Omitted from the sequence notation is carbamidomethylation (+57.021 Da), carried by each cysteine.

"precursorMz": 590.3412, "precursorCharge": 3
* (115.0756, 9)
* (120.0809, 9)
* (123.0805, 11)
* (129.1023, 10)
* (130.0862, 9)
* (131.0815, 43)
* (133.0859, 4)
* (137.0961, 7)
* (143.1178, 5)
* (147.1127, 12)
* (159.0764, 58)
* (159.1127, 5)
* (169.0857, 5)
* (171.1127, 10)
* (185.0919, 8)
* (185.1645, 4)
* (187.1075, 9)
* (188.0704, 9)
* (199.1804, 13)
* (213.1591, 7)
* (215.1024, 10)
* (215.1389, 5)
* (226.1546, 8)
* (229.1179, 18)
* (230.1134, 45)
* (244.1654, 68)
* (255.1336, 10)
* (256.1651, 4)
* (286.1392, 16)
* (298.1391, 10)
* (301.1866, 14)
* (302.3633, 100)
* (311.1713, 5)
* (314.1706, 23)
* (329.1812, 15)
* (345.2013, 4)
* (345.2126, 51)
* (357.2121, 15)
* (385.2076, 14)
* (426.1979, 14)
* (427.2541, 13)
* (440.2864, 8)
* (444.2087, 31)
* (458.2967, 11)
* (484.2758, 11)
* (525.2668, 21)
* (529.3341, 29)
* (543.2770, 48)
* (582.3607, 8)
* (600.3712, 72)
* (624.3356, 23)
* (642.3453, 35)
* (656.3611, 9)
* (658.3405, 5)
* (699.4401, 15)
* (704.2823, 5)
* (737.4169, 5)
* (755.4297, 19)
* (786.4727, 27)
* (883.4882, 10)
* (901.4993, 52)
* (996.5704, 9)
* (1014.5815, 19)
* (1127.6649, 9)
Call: SAAVDVVIIDSVAALTPK
Reliability: very high, 99%
Mods: none | Molecular formula: C79H137N19O26 | Calculated monoisotopic mass: 1767.9982 Da | Precursor error: +2.0 ppm | Intensity explained: 81% | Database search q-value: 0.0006 | Protein: Protein RecA (recA, Q05358) | Location: 135-152 | Taxon: Legionella pneumophila
Annotation: 147.1127 -> y1, 244.1654 -> y2, 345.2126 -> y3, 458.2967 -> y4, 529.3341 -> y5, 600.3712 -> y6, 699.4401 -> y7, 786.4727 -> y8, 901.4993 -> y9, 1014.5815 -> y10, 1127.6649 -> y11, 159.0764 -> b2, 230.1134 -> b3, 329.1812 -> b4, 444.2087 -> b5, 543.2770 -> b6, 642.3453 -> b7, 755.4297 -> b8, 129.1023 -> y1-H2O, 130.0862 -> y1-NH3, 226.1546 -> y2-H2O, 440.2864 -> y4-H2O, 256.1651 -> y5-H2O 2+, 582.3607 -> y6-H2O, 883.4882 -> y9-H2O, 996.5704 -> y10-H2O, 311.1713 -> b4-H2O, 426.1979 -> b5-H2O, 525.2668 -> b6-H2O, 624.3356 -> b7-H2O, 737.4169 -> b8-H2O, 131.0815 -> a2, 301.1866 -> a4, 143.1178 -> int. AV-CO, 159.1127 -> int. SV-CO, 171.1127 -> int. AV, 185.1645 -> int. VI-CO, 187.1075 -> int. SV, 213.1591 -> int. VI, 215.1024 -> int. VD, 215.1389 -> int. LT, 229.1179 -> int. ID, 286.1392 -> int. AVD, 314.1706 -> int. VDV, 357.2121 -> int. AALT, 385.2076 -> int. AVDV, 427.2541 -> int. DVVI

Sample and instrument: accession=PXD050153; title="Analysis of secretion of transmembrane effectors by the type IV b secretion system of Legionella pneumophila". The sample was taken from Legionella pneumophila. Enzymatic digestion was performed using trypsin. Run on Q Exactive, fragmented with HCD.